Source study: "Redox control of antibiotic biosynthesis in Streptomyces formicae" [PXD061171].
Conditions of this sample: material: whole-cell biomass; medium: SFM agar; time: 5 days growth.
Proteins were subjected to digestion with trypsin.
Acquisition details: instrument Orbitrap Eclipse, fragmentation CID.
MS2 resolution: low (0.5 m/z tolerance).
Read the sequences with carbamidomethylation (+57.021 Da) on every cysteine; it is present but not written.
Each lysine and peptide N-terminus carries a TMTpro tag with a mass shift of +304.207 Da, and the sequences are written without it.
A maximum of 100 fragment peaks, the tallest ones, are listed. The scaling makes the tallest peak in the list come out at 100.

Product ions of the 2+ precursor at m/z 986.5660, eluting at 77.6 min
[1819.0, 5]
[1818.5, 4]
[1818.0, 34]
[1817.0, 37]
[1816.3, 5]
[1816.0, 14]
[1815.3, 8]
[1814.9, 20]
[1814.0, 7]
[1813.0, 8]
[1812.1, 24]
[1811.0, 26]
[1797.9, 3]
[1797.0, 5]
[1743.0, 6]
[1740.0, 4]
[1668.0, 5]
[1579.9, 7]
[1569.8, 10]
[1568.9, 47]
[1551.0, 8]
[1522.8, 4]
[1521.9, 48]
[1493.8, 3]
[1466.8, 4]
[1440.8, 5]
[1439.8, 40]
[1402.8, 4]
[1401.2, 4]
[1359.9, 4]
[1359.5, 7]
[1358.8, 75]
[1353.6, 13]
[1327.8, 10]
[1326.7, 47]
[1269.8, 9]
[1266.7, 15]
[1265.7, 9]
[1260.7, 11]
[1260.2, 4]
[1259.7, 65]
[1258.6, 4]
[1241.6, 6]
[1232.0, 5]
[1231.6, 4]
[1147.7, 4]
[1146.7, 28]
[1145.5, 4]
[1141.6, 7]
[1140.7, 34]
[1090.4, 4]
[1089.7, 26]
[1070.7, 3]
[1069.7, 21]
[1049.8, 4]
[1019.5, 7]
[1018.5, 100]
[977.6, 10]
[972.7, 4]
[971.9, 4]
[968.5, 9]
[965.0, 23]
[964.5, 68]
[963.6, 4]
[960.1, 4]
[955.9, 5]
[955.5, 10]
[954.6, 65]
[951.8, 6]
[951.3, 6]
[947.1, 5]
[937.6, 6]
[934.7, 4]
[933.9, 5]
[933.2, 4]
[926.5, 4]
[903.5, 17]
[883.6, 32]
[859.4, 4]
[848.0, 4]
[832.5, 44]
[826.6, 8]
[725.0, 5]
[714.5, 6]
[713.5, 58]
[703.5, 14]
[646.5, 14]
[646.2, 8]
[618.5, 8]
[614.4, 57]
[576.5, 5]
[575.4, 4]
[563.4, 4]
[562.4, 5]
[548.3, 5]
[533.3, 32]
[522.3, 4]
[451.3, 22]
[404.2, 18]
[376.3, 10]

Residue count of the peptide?
13 residues long.

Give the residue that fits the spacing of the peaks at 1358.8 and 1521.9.
The observed gap, 163.1, agrees with the residue mass of tyrosine (Y), 163.1.

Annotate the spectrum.
451.3	y1+ +K
614.4	y2+ +Y
713.5	y3+ +V
826.6	y4+ +I
883.6	y5+ +G
954.6	y6+ +A
1069.7	y7+ +D
1140.7	y8+ +A
1269.8	y9+ +E
1326.7	y10+ +G
1439.8	y11+ +L
1568.9	y12+ +E
404.2	b1+ +V
533.3	b2+ +E
646.5	b3+ +L
703.5	b4+ +G
832.5	b5+ +E
903.5	b6+ +A
1018.5	b7+ +D
1089.7	b8+ +A
1146.7	b9+ +G
1259.7	b10+ +I
1358.8	b11+ +V
1521.9	b12+ +Y
937.6	y6-NH3+
1551.0	y12-H2O+
1241.6	b10-H2O+
376.3	a1+
618.5	a3+
977.6	precursor-H2O++
714.5	y3+ iso1
955.5	y6+ iso1
1019.5	b7+ iso1
1070.7	y7+ iso1
1141.6	y8+ iso1
1147.7	b9+ iso1
1327.8	y10+ iso1
1440.8	y11+ iso1
1522.8	b12+ iso1
1569.8	y12+ iso1

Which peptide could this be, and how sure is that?
VELGEADAGIVYK - high

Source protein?
Molybdenum ABC transporter, periplasmic molybdenum-binding protein ModA (KY5_2512c, A0A291Q6W7), residues 190 to 202.

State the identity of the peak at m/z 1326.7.
For m/z 1326.7, the assignment is y10+: the last 10 residues (GEADAGIVYK), charge 1+.